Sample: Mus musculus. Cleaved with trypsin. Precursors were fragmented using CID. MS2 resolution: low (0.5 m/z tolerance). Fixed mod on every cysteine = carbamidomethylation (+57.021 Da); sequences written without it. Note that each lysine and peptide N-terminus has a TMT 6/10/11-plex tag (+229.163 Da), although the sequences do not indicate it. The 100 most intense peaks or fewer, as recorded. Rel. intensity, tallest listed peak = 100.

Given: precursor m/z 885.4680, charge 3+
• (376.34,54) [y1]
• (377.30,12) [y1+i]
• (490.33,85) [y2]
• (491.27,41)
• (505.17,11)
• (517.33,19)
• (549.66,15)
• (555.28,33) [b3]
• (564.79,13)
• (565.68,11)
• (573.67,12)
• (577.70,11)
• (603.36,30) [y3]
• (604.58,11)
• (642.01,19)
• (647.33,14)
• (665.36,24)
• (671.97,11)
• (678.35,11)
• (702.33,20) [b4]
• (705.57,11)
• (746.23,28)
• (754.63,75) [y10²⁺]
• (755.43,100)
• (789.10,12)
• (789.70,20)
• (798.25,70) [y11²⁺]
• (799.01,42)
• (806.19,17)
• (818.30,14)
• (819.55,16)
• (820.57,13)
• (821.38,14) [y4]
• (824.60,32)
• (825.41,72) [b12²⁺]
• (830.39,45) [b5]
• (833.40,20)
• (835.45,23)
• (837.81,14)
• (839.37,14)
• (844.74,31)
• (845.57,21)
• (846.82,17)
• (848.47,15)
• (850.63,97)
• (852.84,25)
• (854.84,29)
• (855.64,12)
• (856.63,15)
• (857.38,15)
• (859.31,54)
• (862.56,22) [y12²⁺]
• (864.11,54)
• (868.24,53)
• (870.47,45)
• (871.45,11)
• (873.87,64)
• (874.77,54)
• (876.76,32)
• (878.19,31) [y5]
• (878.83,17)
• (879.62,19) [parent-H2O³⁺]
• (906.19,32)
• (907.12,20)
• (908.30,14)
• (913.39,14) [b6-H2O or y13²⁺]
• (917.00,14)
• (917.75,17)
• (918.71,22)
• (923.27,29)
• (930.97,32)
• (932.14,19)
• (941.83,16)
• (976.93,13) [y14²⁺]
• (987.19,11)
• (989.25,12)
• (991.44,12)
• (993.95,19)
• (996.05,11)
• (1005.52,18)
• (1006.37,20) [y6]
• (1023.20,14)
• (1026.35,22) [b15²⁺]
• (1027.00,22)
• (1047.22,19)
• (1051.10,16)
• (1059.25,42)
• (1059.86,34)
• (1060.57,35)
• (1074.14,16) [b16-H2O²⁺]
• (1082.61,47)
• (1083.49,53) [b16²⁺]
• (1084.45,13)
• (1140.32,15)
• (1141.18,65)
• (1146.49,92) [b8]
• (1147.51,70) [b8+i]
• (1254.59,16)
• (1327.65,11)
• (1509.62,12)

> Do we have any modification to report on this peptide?
Yes, report oxidation on M12 and dioxidation on W15.

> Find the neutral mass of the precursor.
The value is 2653.382 Da, the product of (m/z − 1.00728) and 3.

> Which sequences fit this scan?
1. VLLFQTQSPEEM[Oxidation]QGW[Dioxidation]INK - high, 90%

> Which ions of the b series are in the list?
b3, b4, b5, b8, b12, b15 and b16.

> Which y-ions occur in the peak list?
y1, y2, y3, y4, y5, y6, y10, y11, y12 and y14.

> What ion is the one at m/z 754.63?
The identity of the m/z 754.63 peak is y10²⁺: the last 10 residues (PEEMQGWINK), charge 2+.

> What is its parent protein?
PH and SEC7 domain-containing protein 3 (Psd3, Q2PFD7), residues 864 to 881.